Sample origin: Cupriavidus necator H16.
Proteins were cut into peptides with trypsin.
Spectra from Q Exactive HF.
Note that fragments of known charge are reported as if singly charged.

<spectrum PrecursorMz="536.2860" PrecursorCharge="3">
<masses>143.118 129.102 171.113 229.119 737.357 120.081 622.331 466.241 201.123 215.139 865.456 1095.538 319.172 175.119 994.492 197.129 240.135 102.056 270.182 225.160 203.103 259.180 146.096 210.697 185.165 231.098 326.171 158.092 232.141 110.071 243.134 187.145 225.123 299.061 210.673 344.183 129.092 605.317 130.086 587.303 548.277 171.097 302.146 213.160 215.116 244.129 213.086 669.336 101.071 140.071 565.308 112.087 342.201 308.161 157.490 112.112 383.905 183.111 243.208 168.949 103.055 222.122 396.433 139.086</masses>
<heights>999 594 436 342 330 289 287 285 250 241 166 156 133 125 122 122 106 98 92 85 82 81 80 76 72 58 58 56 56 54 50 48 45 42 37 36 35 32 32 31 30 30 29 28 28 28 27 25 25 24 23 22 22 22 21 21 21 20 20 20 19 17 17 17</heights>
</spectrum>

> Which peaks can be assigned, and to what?
175.119 (y1 +R) | 232.141 (y2 +G) | 319.172 (y3 +S) | 466.241 (y4 +F) | 565.308 (y5 +V) | 622.331 (y6 +G) | 737.357 (y7 +N(+0.98)) | 865.456 (y8 +K) | 994.492 (y9 +E) | 1095.538 (y10 +T) | 548.277 (y10²⁺) | 669.336 (y12²⁺ +EI) | 171.113 (b2 +GL) | 270.182 (b3 +V) | 158.092 (y1-NH3) | 215.116 (y2-NH3) | 302.146 (y3-NH3) | 143.118 (a2) | 185.165 (internal LV-CO) | 187.145 (internal IT-CO) | 197.129 (internal IT-H2O) | 201.123 (internal VE-CO) | 203.103 (internal TE-CO) | 213.086 (internal TE-H2O) | 213.160 (internal LV) | 215.139 (internal IT) | 225.123 (internal EI-H2O) | 229.119 (internal VE) | 231.098 (internal TE) | 243.134 (internal EI) | 244.129 (internal KN(+0.98)) | 326.171 (internal EIT-H2O) | 342.201 (internal LVE) | 344.183 (internal EIT) | 102.056 (imm. E) | 112.087 (imm. R-NH3) | 120.081 (imm. F)

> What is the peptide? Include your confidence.
GLVEITEKN(+0.98)GVFSGR, 99%

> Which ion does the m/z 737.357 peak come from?
m/z 737.357 represents y7, namely the last 7 residues (NGVFSGR), charge 1+.

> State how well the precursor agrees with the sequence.
The m/z should be 536.2860 in theory, so the error is 0.0 ppm.

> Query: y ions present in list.
y1, y2, y3, y4, y5, y6, y7, y8, y9, y10 and y12.